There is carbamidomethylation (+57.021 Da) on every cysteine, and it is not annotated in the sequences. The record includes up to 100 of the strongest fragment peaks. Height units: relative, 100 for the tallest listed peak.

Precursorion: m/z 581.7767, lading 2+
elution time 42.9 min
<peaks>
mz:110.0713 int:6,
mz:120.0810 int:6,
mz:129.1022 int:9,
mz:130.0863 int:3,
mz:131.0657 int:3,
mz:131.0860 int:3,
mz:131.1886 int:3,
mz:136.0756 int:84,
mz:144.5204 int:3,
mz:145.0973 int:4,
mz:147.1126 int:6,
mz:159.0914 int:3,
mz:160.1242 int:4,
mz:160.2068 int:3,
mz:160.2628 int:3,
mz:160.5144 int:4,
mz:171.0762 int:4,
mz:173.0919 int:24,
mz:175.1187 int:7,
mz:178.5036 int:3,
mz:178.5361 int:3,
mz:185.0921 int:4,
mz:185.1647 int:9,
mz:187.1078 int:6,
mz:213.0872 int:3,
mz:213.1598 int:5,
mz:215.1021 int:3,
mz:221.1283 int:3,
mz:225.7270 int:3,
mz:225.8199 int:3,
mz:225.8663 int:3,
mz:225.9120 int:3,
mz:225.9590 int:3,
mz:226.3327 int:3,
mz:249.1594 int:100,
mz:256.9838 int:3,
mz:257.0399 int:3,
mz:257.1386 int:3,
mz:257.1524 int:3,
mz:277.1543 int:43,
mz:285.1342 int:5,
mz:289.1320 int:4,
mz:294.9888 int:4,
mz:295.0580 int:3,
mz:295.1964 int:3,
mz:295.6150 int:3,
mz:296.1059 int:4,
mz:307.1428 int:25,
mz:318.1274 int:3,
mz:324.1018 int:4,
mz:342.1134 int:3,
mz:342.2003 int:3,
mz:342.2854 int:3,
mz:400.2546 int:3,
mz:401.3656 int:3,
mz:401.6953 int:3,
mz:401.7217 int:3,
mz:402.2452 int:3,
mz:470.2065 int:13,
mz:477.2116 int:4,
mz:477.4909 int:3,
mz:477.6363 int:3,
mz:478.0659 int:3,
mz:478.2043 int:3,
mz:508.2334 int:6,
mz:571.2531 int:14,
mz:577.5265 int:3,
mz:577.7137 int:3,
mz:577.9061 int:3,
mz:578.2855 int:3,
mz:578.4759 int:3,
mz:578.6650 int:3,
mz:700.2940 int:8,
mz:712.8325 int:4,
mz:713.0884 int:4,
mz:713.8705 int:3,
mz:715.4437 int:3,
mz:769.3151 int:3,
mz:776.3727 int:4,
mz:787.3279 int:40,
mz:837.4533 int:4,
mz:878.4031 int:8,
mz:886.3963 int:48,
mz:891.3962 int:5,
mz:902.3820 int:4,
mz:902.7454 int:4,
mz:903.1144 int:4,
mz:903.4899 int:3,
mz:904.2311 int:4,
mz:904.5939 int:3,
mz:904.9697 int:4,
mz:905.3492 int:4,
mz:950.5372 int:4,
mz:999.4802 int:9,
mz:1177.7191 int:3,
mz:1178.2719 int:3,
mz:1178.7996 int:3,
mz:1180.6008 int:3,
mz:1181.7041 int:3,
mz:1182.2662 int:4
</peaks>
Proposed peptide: YLVSETYCK (99%)
Mods: only the fixed ones | Theoretical neutral mass: 1161.5376 Da | Precursor error: +1.1 ppm | Protein match: Eukaryotic translation initiation factor 3 subunit E (INT6, A0A0F7SUJ9) | Location: 372-380
Assignments: {"129.10": "y(1)-H2O", "130.09": "y(1)-NH3", "136.08": "Y immonium", "147.11": "y(1)", "185.16": "internal-LV-CO", "187.11": "internal-VS", "213.16": "internal-LV", "249.16": "a(2)", "277.15": "b(2)", "289.13": "y(2)-H2O", "296.11": "internal-YC-CO", "307.14": "y(2)", "318.13": "internal-SET", "324.10": "internal-YC", "470.21": "y(3)", "571.25": "y(4)", "700.29": "y(5)", "769.32": "y(6)-H2O", "787.33": "y(6)", "886.40": "y(7)", "999.48": "y(8)"}

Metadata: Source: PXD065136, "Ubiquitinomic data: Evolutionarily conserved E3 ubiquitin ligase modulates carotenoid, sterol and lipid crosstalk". The origin of the sample is Phaffia rhodozyma. Sample details: strain: CBS 6938; material: cells; time: 12 h culture; extract: K-ε-GG ubiquitin remnant peptide enrichment. Digestion protease: trypsin. Fragmentation by HCD; spectra measured on Q Exactive HF-X.